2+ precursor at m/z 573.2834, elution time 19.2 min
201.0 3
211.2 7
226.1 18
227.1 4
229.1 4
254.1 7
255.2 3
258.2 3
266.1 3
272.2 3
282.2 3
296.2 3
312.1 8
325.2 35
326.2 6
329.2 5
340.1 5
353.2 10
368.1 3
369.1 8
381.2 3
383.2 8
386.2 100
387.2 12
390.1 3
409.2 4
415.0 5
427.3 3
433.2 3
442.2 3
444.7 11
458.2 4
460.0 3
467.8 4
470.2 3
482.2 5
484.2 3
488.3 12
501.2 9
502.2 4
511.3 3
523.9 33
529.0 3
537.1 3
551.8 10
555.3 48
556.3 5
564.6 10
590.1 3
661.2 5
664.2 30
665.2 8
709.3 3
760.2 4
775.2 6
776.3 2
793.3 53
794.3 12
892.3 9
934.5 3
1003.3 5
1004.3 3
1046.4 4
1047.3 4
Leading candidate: VAT(-18.01)VEYDPNR, 90%
Mods: dehydration on T3 | Calculated mass: 1144.5513 Da | Precursor error: +0.8 ppm | Backbone bonds with an ion: 7 of 9 | Protein match: Large ribosomal subunit protein uL2 (rplB, P42919) | Position in protein: 78-87 | Residues whose order the peaks leave open: P8-R10
Fragment assignments: y3 +PNR 386.2, y4 +D 501.2, y5 +Y 664.2, y6 +E 793.3, y7 +V 892.3, y8^2 +T(-18.01) 488.3, y9 +A 1046.4, y9^2 523.9, b3 +VAT(-18.01) 254.1, b4 +V 353.2, b5 +E 482.2, b7 +YD 760.2, y3-18 368.1, y3-17 369.1, y4-17 484.2, y6-18 775.2, a3 226.1, a4 325.2, y3 M+1 387.2, y4 M+1 502.2, y5 M+1 665.2, y6 M+1 794.3

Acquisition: Origin (species): Bacillus subtilis subsp. subtilis NCIB 3610 = ATCC 6051 = DSM 10. Experimental condition: strain: NCIB 3610; material: pellicle biofilm cells; time: 28 h. Proteolytic enzyme: trypsin. The technique used to fragment the peptides was HCD. MS2 resolution: low (0.5 m/z tolerance).